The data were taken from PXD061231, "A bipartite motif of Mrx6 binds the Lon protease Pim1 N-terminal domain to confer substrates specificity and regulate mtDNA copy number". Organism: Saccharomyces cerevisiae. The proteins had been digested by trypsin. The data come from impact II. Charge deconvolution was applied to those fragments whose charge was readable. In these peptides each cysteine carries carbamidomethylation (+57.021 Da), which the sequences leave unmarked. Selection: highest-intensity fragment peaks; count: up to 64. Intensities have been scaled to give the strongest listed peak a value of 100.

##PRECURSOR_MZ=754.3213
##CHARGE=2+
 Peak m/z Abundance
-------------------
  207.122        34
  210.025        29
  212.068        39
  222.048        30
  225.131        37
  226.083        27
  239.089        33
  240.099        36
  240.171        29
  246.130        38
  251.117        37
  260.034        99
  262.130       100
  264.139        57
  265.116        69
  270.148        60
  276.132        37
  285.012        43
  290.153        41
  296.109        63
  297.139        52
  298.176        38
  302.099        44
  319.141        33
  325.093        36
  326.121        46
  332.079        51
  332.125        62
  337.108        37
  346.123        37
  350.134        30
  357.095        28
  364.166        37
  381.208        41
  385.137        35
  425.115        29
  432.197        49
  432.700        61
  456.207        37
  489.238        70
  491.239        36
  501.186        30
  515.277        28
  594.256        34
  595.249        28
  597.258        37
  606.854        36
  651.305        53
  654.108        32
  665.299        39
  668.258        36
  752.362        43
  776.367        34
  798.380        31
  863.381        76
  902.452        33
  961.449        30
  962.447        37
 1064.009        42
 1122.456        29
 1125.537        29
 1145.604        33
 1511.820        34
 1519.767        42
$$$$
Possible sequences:
1) EAWCYFQDNFK (fairly confident, 90%)
PTMs: only the fixed ones
Elemental formula: C70H90N16O20S
Calculated mass: 1506.6238 Da
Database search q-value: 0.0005
From protein: Membrane-anchored lipid-binding protein LAM1 (LAM1, P38851)
Location: 773-783
Observed mass: 1506.628 Da
Annotation:
mz,ion
651.305,y5
798.380,y6
961.449,y7